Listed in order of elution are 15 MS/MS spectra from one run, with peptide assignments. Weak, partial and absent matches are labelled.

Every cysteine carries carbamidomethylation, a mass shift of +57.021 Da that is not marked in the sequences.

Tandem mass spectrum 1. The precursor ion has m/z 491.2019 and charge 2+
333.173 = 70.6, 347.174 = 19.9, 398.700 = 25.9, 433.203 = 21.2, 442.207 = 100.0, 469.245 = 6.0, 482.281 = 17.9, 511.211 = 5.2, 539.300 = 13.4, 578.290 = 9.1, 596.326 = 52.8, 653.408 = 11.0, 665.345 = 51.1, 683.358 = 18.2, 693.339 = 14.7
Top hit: SMS[Phospho]GGHGLR - fairly high; or S[Phospho]MSGGHGLR - very low
Explained peaks for the first candidate: 482.281 is y4; 539.300 is y5 +G; 596.326 is y6 +G; 665.345 is y7-98; 333.173 is y7-98^2; 398.700 is y8-98^2; 442.207 is precursor-98^2

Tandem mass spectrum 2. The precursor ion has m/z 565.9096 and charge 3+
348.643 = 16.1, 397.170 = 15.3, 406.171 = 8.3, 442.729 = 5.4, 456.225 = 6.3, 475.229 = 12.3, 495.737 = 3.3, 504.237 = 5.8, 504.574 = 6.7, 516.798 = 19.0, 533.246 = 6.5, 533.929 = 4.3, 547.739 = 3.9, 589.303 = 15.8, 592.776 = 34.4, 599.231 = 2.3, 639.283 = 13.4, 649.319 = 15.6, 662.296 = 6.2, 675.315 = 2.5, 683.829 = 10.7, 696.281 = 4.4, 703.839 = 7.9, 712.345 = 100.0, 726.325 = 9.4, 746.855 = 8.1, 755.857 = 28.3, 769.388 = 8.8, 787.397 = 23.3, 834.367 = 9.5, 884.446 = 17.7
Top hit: SSGS[Phospho]LGHRPSQEMDK - high
Explained peaks: 834.367 is y7; 495.737 is y8^2 +R; 592.776 is y10^2 +GH; 649.319 is y11^2 +L; 683.829 is y12-98^2; 712.345 is y13-98^2; 755.857 is y14-98^2; 726.325 is b14-98^2; 533.246 is precursor-98^3

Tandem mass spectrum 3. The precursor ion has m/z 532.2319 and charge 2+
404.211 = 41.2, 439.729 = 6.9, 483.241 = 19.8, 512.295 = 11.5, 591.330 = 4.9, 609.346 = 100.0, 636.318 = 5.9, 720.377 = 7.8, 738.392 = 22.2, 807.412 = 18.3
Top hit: SAS[Phospho]EPSLHR - high
Explained peaks: 512.295 is y4; 609.346 is y5 +P; 738.392 is y6 +E; 591.330 is y5-18; 720.377 is y6-18; 807.412 is y7-98; 404.211 is y7-98^2; 439.729 is y8-98^2; 483.241 is precursor-98^2

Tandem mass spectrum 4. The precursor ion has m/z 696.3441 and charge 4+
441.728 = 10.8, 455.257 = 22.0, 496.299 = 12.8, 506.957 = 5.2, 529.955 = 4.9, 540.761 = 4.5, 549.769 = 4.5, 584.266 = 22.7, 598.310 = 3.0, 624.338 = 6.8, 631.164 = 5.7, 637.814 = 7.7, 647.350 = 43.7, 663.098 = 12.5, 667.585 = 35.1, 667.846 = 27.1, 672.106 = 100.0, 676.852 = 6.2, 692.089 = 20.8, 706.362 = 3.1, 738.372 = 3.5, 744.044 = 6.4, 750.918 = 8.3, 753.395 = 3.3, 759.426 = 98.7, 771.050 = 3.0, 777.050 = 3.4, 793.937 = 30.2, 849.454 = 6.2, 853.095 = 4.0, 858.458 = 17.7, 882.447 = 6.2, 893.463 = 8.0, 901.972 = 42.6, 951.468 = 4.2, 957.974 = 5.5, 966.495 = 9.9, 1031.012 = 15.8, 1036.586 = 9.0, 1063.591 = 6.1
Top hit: RPNKQEESES[Phospho]PVERPLKENPPNK - fairly high
Explained peaks: 455.257 is y4; 1036.586 is y9; 759.426 is y13^2; 496.299 is b4; 753.395 is b6 +QE; 882.447 is b7 +E; 441.728 is b7^2; 549.769 is b9^2 +SE; 750.918 is y13-17^2; 793.937 is y14-98^2; 858.458 is y15-98^2; 901.972 is y16-98^2; 966.495 is y17-98^2; 1031.012 is y18-98^2; 951.468 is b8-18; 540.761 is b9-18^2; 584.266 is b10-98^2; 692.089 is precursor-17^4

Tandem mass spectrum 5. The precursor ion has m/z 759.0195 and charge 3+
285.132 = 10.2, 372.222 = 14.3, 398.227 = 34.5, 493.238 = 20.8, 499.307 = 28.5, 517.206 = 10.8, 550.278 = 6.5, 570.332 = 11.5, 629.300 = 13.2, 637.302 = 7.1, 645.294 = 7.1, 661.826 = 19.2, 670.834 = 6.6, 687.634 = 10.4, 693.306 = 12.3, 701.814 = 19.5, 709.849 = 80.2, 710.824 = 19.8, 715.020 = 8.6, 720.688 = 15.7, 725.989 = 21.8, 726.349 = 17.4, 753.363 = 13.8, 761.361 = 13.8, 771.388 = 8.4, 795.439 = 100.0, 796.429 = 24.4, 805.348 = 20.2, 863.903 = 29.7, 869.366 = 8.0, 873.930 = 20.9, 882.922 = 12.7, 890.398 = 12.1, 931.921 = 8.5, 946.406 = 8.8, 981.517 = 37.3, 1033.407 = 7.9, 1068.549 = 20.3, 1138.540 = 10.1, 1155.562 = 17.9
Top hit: ANNIHSSPSFTHLDKSS[Phospho]PQK - medium; or ANNIHSSPSFTHLDKS[Phospho]SPQK - very low
Explained peaks for the first candidate: 372.222 is y3 +PQK; 869.366 is y7; 931.921 is y16^2; 550.278 is b5; 637.302 is b6 +S; 761.361 is b14^2; 771.388 is y7-98; 882.922 is y16-98^2; 890.398 is b9-18; 1138.540 is b11-18; 726.349 is precursor-98^3

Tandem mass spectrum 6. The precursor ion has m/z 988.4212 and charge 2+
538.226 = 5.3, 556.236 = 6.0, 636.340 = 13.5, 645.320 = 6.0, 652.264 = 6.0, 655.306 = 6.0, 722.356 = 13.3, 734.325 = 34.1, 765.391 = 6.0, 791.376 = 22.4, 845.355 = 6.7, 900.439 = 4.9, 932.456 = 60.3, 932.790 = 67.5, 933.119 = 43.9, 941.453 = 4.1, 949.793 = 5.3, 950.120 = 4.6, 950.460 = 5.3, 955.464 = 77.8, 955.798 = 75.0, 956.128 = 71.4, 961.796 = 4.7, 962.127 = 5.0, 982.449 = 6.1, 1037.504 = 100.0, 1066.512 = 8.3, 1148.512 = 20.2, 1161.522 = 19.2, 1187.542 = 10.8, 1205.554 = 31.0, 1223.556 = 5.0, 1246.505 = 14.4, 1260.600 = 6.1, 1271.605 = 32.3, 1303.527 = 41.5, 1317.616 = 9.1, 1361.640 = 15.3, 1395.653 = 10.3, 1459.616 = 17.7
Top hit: SSEGGVGVGPGGGDEPPTS[Phospho]PR - medium; or SSEGGVGVGPGGGDEPPT[Phospho]SPR - very low
Explained peaks for the first candidate: 734.325 is y6; 1246.505 is y12; 1303.527 is y13 +G; 652.264 is y13^2; 1459.616 is y15 +GV; 636.340 is y6-98; 765.391 is y7-98; 845.355 is y7-18; 1205.554 is y13-98; 1361.640 is y15-98; 556.236 is b7-18; 655.306 is b8-18

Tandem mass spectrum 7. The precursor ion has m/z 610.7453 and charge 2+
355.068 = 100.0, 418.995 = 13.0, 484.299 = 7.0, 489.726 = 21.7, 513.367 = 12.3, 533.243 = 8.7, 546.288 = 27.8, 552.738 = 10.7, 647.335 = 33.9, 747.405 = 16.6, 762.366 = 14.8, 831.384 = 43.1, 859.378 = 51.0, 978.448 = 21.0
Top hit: GSFS[Phospho]DTGLGDGK - high
Explained peaks: 546.288 is y6; 647.335 is y7 +T; 762.366 is y8 +D; 831.384 is y9-98; 978.448 is y10-98; 489.726 is y10-98^2; 533.243 is y11-98^2

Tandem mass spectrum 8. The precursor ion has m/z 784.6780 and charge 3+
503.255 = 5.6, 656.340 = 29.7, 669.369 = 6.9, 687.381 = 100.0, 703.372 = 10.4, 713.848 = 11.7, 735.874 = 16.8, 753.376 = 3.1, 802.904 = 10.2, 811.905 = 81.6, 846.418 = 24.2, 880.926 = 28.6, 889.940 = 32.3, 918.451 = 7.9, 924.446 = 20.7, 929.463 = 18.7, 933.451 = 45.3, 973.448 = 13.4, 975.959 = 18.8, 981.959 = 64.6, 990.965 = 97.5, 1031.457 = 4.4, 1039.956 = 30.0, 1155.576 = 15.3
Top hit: SWDSSS[Phospho]PVDRPEPEAASPTTR - high
Explained peaks: 703.372 is y7; 929.463 is y9 +PE; 1155.576 is y11 +PE; 656.340 is y12^2 +R; 713.848 is y13^2 +D; 811.905 is y15^2 +PV; 1039.956 is y19^2; 802.904 is y15-18^2; 846.418 is y16-98^2; 889.940 is y17-98^2; 933.451 is y18-98^2; 973.448 is y18-18^2; 990.965 is y19-98^2; 1031.457 is y19-17^2

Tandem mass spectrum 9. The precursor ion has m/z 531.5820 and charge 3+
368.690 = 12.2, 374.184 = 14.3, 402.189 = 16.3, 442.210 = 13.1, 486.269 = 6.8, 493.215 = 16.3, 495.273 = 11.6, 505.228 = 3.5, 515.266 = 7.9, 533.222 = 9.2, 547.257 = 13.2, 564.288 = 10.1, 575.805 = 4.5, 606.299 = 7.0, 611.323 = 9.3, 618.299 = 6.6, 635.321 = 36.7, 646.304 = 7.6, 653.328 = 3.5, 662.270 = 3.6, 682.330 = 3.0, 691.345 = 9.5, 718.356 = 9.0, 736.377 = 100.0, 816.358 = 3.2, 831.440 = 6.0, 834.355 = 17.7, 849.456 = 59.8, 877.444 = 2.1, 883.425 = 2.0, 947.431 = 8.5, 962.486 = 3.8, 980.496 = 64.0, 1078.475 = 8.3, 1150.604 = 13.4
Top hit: LCAGIMITAS[Phospho]HNPK - high
Explained peaks: 495.273 is y4; 662.270 is y5 +S[Phospho]; 834.355 is y7 +TA; 947.431 is y8 +I; 1078.475 is y9 +M; 515.266 is b5; 646.304 is b6 +M; 564.288 is y5-98; 635.321 is y6-98; 736.377 is y7-98; 368.690 is y7-98^2; 849.456 is y8-98; 980.496 is y9-98; 1150.604 is y11-98; 575.805 is y11-98^2; 611.323 is y12-98^2; 691.345 is y13-98^2

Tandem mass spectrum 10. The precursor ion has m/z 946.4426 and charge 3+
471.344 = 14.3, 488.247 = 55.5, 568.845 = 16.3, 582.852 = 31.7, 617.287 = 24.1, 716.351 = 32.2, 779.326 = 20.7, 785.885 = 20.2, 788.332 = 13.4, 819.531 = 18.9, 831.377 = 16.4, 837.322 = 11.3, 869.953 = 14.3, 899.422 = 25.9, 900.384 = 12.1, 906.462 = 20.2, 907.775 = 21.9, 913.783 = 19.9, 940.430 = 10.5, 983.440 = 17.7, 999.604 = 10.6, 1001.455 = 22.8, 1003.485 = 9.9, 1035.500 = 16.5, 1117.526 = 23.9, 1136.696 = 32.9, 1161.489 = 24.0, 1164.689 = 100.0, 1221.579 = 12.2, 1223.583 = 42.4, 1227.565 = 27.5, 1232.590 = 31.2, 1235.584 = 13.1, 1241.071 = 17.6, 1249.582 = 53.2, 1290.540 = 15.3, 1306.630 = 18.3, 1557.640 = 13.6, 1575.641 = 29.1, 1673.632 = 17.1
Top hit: KLGPGRPLPTFPTSECTS[Phospho]DVEPDTR - medium; or KLGPGRPLPTFPTSECT[Phospho]SDVEPDTR - very low
Explained peaks for the first candidate: 488.247 is y4; 617.287 is y5 +E; 716.351 is y6 +V; 831.377 is y7 +D; 1673.632 is y14; 837.322 is y14^2; 819.531 is b8; 1164.689 is b11 +PTF; 582.852 is b11^2; 869.953 is b16^2; 1001.455 is y9-98; 1161.489 is y10-98; 1290.540 is y11-98; 1575.641 is y14-98; 788.332 is y14-98^2; 1249.582 is y23-98^2; 999.604 is b10-18; 1232.590 is b23-98^2; 1136.696 is a11; 913.783 is precursor-98^3; 940.430 is precursor-18^3

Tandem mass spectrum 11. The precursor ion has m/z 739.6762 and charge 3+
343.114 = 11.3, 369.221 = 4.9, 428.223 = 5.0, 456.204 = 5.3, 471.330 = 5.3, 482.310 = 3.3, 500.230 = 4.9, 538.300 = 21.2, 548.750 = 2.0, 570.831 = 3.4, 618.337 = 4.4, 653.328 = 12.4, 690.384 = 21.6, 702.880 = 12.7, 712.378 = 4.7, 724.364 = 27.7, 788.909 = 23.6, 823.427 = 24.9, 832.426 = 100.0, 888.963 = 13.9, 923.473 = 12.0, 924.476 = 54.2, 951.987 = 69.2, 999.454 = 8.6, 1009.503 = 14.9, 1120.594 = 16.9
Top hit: TDGS[Phospho]ISGDRQPVTVADYISR - high
Explained peaks: 538.300 is y4; 653.328 is y5 +D; 724.364 is y6 +A; 823.427 is y7 +V; 924.476 is y8 +T; 1120.594 is y10 +PV; 702.880 is y12^2 +RQ; 788.909 is y14^2 +GD; 832.426 is y15^2 +S; 888.963 is y16^2 +I; 923.473 is y17-98^2; 951.987 is y18-98^2; 1009.503 is y19-98^2; 456.204 is b5-98; 999.454 is b10-98; 500.230 is b10-98^2; 548.750 is b11-98^2

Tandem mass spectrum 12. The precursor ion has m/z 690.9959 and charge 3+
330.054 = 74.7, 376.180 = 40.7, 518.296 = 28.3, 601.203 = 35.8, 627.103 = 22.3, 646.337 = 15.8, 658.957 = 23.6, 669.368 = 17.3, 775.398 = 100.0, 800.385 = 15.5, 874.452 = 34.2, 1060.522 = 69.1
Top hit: Y[Phospho]QTQPVTLGEVEQVQSGK - low; or YQT[Phospho]QPVTLGEVEQVQSGK - very low
Explained peaks for the first candidate: 518.296 is y5; 775.398 is y7 +EQ; 874.452 is y8 +V; 1060.522 is y10 +GE; 601.203 is b4

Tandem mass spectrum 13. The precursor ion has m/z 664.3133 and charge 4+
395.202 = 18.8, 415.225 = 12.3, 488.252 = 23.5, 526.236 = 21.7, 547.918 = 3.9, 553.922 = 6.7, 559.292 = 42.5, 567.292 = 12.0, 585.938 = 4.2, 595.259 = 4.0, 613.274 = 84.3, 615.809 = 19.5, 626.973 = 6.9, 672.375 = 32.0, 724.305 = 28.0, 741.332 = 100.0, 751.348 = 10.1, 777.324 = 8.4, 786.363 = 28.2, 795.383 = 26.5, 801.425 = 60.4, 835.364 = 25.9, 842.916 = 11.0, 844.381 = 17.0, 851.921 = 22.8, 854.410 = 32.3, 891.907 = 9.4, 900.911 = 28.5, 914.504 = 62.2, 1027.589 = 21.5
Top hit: KENNS[Phospho]PEHLKDEVSIIQSMGYR - fairly high; or KENNSPEHLKDEVS[Phospho]IIQSMGYR - very low
Explained peaks for the first candidate: 395.202 is y3 +GYR; 526.236 is y4 +M; 613.274 is y5 +S; 741.332 is y6 +Q; 854.410 is y7 +I; 844.381 is b14^2; 900.911 is b15^2 +I; 595.259 is y5-18; 724.305 is y6-17; 795.383 is b14-98^2; 835.364 is b14-18^2; 851.921 is b15-98^2; 891.907 is b15-18^2

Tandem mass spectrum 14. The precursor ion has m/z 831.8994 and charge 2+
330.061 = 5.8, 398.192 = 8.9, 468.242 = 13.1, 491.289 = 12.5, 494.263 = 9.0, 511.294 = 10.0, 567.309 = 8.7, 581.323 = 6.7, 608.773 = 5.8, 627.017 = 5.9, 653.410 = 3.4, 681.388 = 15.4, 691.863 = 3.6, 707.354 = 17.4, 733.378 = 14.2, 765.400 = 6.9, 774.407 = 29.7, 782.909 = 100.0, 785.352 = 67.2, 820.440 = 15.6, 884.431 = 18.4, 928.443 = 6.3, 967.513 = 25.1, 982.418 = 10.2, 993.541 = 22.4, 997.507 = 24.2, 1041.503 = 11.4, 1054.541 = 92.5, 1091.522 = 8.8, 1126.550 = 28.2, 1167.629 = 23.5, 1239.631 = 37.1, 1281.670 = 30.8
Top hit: S[Phospho]LTNLSFLTDSEKK - fairly high
Explained peaks: 491.289 is y4; 707.354 is y6 +TD; 820.440 is y7 +L; 967.513 is y8 +F; 1054.541 is y9 +S; 1167.629 is y10 +L; 1281.670 is y11 +N; 691.863 is y12^2 +T; 511.294 is b5-98; 782.909 is precursor-98^2

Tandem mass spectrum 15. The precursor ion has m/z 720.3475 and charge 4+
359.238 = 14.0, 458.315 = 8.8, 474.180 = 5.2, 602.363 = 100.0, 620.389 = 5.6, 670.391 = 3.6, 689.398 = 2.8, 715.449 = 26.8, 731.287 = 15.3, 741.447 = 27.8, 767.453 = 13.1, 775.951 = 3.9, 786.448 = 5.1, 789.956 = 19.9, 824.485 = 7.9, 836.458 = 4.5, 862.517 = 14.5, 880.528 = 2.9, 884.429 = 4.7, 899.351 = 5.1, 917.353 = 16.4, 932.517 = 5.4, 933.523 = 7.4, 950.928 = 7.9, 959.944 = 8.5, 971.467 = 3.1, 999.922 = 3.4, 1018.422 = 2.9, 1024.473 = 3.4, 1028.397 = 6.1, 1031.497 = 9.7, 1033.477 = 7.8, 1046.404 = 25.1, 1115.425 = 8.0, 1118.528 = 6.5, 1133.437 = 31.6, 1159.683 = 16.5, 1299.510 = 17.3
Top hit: DKDDQEWESPS[Phospho]PPKPTVFISGVIAR - high
Explained peaks: 359.238 is y3 +IAR; 458.315 is y4 +V; 602.363 is y6 +SG; 715.449 is y7 +I; 862.517 is y8 +F; 1159.683 is y11 +PTV; 741.447 is y14^2 +PPK; 474.180 is b4; 731.287 is b6 +QE; 917.353 is b7 +W; 1046.404 is b8 +E; 1133.437 is b9 +S; 775.951 is y15-98^2; 824.485 is y16-98^2; 932.517 is y18-98^2; 899.351 is b7-18; 1028.397 is b8-18; 1115.425 is b9-18; 1299.510 is b11-98; 959.944 is b17-98^2; 999.922 is b17-18^2; 1033.477 is b18-98^2; 670.391 is internal PKPTVF

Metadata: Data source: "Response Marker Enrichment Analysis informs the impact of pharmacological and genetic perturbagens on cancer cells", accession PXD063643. The biological source of the sample is Homo sapiens. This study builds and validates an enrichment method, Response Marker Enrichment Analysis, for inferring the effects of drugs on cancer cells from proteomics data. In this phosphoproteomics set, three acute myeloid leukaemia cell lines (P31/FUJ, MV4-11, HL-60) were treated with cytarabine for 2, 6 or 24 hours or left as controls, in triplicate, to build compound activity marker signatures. The peptides come from proteins digested with trypsin. Which instrument? Q Exactive.